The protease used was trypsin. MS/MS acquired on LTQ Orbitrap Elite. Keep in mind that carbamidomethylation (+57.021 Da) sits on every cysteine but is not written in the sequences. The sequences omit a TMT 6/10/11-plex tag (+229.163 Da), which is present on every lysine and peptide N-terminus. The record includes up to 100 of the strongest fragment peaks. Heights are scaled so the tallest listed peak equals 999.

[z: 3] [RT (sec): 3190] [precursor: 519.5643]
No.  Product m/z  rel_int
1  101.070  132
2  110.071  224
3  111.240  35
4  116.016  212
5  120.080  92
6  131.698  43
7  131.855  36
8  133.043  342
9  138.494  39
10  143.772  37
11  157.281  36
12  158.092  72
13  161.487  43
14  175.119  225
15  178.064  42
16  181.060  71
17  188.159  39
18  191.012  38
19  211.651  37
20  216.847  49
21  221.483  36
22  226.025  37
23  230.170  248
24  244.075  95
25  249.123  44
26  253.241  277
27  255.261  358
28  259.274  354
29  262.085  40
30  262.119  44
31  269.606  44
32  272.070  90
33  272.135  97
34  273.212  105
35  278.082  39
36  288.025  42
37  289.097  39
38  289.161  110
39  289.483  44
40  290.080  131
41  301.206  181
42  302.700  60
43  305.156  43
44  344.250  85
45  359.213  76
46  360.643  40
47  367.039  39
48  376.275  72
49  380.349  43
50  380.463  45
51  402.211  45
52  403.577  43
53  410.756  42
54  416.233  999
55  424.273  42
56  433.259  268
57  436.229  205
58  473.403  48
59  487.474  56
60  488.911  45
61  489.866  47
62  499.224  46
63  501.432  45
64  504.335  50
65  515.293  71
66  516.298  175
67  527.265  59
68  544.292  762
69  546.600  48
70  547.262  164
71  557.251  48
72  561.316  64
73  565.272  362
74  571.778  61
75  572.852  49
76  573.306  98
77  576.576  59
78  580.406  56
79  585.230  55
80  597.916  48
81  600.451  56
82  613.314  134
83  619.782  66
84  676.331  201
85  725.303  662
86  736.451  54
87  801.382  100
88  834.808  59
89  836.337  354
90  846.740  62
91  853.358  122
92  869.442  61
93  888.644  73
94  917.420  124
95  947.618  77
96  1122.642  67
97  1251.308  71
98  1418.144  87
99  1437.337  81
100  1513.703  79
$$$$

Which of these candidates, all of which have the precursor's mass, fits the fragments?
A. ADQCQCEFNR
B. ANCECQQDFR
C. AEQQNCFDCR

Chosen: A (ADQCQCEFNR).

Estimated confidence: high, 99%
Identified fragments:
b2	416.23
b3	544.29
y5	725.30
y4	565.27
y6-NH3	836.34
Imm-C(cam)	133.04
intact tag	230.17
y1	175.12
y3	436.23
b1	301.21
a3	516.30
y4-H2O	547.26
Imm-Q	101.07
int CE	290.08
y6	853.36
y2	289.16
a1	273.21
y2-NH3	272.14
Imm-F	120.08
int CE-H2O	272.07
y1-NH3	158.09
b3-NH3	527.27
int FN	262.12
int CE-CO	262.09
int QC	289.10